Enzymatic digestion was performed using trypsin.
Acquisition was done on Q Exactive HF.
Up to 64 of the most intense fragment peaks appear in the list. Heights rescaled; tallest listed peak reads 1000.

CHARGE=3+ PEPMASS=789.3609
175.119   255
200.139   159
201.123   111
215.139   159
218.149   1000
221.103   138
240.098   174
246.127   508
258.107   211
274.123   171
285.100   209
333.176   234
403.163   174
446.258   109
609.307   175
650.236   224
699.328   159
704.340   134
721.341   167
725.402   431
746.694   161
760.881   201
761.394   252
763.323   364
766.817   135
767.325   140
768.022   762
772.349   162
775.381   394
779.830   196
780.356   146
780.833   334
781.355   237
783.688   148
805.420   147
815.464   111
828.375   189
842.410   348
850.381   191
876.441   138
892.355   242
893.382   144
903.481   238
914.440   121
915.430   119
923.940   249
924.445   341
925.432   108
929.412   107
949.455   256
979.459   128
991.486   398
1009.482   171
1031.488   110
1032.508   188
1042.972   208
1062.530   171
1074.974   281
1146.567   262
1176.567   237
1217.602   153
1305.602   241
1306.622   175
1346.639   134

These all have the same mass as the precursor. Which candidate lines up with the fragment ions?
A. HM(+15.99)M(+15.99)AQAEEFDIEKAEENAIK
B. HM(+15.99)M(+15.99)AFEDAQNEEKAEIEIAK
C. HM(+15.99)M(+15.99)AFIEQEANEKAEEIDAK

C, that is, HM(+15.99)M(+15.99)AFIEQEANEKAEEIDAK. How many b and y ions match? 1 for A, 4 for B and 16 for C.

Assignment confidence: 0.99
Peaks accounted for:
ion	m/z
y2-H2O	200.139
y2-NH3	201.123
y2	218.149
b2-CH4SO	221.103
b2	285.100
y3	333.176
y4	446.258
y11++	609.307
b5	650.236
b6-CH4SO	699.328
y6	704.340
b6	763.323
precursor-CH4SO+++	768.022
y7	775.381
precursor-NH3+++	783.688
b7	892.355
y8	903.481
y16-NH3++	923.940
y16-NH3++ M+1	924.445
y9	1032.508
b18++	1074.974
y10	1146.567
y11	1217.602
y12	1346.639